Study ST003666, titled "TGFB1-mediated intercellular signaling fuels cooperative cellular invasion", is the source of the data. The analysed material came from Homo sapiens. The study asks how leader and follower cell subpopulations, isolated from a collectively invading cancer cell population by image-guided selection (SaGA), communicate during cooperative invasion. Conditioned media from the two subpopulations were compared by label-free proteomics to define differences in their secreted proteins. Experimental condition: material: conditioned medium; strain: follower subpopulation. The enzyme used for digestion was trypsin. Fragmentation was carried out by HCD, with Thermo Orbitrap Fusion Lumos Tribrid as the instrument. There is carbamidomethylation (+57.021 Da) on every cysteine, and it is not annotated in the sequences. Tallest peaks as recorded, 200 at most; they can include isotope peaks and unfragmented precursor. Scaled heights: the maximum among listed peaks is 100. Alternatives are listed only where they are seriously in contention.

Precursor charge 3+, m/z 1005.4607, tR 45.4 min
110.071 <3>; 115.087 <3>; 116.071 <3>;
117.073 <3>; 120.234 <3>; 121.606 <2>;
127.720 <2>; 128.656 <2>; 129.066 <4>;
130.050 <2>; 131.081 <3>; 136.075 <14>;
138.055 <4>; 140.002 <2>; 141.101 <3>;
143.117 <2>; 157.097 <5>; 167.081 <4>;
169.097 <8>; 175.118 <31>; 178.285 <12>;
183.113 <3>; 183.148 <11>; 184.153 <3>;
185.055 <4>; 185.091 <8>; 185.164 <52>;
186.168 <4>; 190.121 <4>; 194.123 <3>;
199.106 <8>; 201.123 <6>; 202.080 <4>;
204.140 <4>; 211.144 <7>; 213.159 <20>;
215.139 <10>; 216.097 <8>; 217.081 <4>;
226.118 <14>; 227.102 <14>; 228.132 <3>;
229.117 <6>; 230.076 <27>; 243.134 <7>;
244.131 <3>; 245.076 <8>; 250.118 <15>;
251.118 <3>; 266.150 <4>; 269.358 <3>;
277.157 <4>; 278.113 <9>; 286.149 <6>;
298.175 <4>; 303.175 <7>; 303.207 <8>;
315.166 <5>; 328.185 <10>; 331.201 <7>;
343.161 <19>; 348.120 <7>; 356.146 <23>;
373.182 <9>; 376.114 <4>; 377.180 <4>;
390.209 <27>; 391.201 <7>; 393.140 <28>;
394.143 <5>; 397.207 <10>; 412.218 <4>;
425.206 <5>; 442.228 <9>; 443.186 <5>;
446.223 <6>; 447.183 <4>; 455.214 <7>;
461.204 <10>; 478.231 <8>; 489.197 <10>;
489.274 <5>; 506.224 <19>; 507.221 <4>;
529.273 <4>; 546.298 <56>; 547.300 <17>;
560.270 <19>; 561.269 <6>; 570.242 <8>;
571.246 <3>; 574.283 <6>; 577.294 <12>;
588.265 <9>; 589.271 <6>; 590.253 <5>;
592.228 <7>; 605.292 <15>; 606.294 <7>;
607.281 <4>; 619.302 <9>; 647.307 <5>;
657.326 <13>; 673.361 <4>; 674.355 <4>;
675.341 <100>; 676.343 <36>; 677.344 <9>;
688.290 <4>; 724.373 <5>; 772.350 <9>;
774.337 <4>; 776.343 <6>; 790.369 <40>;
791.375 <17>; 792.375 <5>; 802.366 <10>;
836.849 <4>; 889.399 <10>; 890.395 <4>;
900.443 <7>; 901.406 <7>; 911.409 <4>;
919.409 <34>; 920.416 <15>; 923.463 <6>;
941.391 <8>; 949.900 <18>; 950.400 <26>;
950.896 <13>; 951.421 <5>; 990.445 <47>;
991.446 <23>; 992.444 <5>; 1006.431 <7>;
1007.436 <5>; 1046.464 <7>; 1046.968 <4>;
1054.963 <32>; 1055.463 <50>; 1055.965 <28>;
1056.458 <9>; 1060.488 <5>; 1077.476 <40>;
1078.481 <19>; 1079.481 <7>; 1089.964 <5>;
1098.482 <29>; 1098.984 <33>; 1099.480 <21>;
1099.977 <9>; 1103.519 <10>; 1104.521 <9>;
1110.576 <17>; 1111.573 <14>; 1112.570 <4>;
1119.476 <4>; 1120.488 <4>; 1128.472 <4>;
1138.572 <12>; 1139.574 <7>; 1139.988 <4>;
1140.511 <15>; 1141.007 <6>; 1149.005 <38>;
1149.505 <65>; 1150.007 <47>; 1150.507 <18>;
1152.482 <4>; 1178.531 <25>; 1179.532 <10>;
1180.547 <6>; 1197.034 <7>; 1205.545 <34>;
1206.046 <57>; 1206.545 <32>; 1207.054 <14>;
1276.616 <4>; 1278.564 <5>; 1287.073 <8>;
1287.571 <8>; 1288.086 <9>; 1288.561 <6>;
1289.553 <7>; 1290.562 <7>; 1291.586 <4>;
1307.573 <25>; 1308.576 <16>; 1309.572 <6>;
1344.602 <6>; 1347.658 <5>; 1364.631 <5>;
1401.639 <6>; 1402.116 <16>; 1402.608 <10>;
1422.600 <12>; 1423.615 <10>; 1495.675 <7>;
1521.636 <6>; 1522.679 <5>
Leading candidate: VLDNYLTSPLPEEVDETSAEDEGVSQR, carrying a sodium ion in place of a proton (+21.982 Da) at an undetermined site
Reliability: 90%
Source protein: Chloride intracellular channel protein 1 (CLIC1, O00299) | Position in protein: 139-165 | Organism: Homo sapiens | Precursor neutral mass: 3013.360 Da
Fragment annotation:
175.12  y1
303.18  y2
390.21  y3
489.27  y4
546.30  y5
675.34  y6
790.37  y7
919.41  y8
990.45  y9
1077.48  y10
1178.53  y11
1307.57  y12
1422.60  y13
836.85  y15(2+)
949.90  y17(2+)
1054.96  y19(2+)
1098.48  y20(2+)
1149.01  y21(2+)
1205.55  y22(2+)
1287.07  y23(2+)
213.16  b2
328.19  b3
442.23  b4
605.29  b5
286.15  y2-17
373.18  y3-17
529.27  y5-17
657.33  y6-18
772.35  y7-18
901.41  y8-18
1289.55  y12-18
941.39  y17-17(2+)
1089.96  y20-17(2+)
1139.99  y21-18(2+)
1197.03  y22-17(2+)
1278.56  y23-17(2+)
425.21  b4-17
588.27  b5-17
185.16  a2
577.29  a5
157.10  int GV
167.08  int SP-18
183.15  int PL-28
185.09  int SP
199.11  int PE-28
201.12  int LD-28
202.08  int DN-28
211.14  int PL
215.14  int LT
216.10  int SQ
217.08  int DE-28
226.12  int GVS-18
227.10  int PE
229.12  int LD
230.08  int DN
244.13  int GVS
245.08  int DE
250.12  int NY-28
277.16  int YL
278.11  int NY
298.18  int SPL
315.17  int VSQ
343.16  int LDN
393.14  int DNY
506.22  int LDNY
136.08  imm. Y
184.15  int PL-28+i
186.17  a2+i
394.14  int DNY+i
547.30  y5+i
589.27  b5-17+i
606.29  b5+i
676.34  y6+i
677.34  y6+2i
791.38  y7+i
792.38  y7+2i
920.42  y8+i
950.40  y17(2+)+i
950.90  y17(2+)+2i
991.45  y9+i
992.44  y9+2i
1055.46  y19(2+)+i
1055.97  y19(2+)+2i
1056.46  y19(2+)+3i
1078.48  y10+i
1079.48  y10+2i
1098.98  y20(2+)+i
1099.48  y20(2+)+2i
1099.98  y20(2+)+3i
1149.51  y21(2+)+i
1150.01  y21(2+)+2i
1150.51  y21(2+)+3i
1179.53  y11+i
1206.05  y22(2+)+i
1206.55  y22(2+)+2i
1207.05  y22(2+)+3i
1287.57  y23(2+)+i
1290.56  y12-18+i
1308.58  y12+i
1309.57  y12+2i
1423.62  y13+i